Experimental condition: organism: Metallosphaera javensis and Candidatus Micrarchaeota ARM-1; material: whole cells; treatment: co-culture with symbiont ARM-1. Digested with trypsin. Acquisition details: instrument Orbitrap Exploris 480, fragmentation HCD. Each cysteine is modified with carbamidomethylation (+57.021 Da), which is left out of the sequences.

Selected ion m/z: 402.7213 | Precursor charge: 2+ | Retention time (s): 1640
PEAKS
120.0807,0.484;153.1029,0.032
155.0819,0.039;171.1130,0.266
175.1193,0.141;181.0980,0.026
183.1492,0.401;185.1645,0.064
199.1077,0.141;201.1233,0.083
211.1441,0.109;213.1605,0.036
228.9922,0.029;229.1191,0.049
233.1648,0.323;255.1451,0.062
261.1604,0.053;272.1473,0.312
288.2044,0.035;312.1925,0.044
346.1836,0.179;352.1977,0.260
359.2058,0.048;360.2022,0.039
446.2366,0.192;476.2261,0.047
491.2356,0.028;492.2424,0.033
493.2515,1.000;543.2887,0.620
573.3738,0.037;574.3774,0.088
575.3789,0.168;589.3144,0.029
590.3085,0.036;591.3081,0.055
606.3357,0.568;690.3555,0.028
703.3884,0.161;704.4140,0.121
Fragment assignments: y1 (175.1193) | y3 (346.1836) | y4 (493.2515) | y5 (606.3357) | y6 (703.3884) | y6++ (352.1977) | b2 (199.1077) | b3 (312.1925) | y4-NH3 (476.2261) | y5-NH3 (589.3144) | b2-H2O (181.0980) | a2 (171.1130) | internal-PI-CO (183.1492) | internal-PI (211.1441) | internal-IF-CO (233.1648) | internal-IF (261.1604) | F immonium (120.0807)
Best candidate: TPIFGNR 98%
PTMs: none
Calculated monoisotopic mass: 803.4290 Da
Error: -1.2 ppm
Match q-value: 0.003
Measured neutral mass: 803.428 Da
Residues the ladder does not order: G5-N6